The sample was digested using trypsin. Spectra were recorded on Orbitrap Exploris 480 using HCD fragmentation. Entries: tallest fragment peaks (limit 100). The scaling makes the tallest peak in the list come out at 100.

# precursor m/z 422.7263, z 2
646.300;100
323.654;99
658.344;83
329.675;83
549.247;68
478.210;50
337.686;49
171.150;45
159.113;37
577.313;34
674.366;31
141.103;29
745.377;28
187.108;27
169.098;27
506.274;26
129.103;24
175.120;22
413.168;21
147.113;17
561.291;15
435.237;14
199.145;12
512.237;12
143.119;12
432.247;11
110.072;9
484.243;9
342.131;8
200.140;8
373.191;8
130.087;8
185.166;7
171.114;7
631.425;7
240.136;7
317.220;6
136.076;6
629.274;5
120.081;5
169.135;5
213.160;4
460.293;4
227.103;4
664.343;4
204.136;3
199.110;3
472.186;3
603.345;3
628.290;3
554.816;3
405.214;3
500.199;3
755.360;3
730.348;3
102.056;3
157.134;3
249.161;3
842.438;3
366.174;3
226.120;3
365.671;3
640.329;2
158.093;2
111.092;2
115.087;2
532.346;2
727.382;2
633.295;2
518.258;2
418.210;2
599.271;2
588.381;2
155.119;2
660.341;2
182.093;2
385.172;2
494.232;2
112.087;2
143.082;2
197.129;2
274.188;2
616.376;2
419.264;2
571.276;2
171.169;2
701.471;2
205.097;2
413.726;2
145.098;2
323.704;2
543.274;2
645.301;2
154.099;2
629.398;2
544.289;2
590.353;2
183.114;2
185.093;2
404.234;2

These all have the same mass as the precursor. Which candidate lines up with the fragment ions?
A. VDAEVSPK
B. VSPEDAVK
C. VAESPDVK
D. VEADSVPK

Candidate B, VSPEDAVK. Matched ions (b and y): 3 for A, 10 for B, 6 for C and 3 for D.

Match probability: 0.99
Peak identities: y(1) (147.113), y(3) (317.220), y(4) (432.247), y(5) (561.291), y(6) (658.344), y(6)^2 (329.675), y(7) (745.377), y(7)^2 (373.191), b(2) (187.108), b(6) (599.271), y(1)-H2O (129.103), y(1)-NH3 (130.087), y(5)-H2O (543.274), y(6)-H2O (640.329), b(2)-H2O (169.098), a(2) (159.113), a(6) (571.276), internal PED (342.131), internal PEDA (413.168), internal PEDAV (512.237), Imm-E (102.056)
Probably mixed in: VAPAAPYR (2+, m/z 422.74): b(2) (171.114), y(1) (175.120), y(3) (435.237), y(4) (506.274), y(5) (577.313), y(6) (674.366)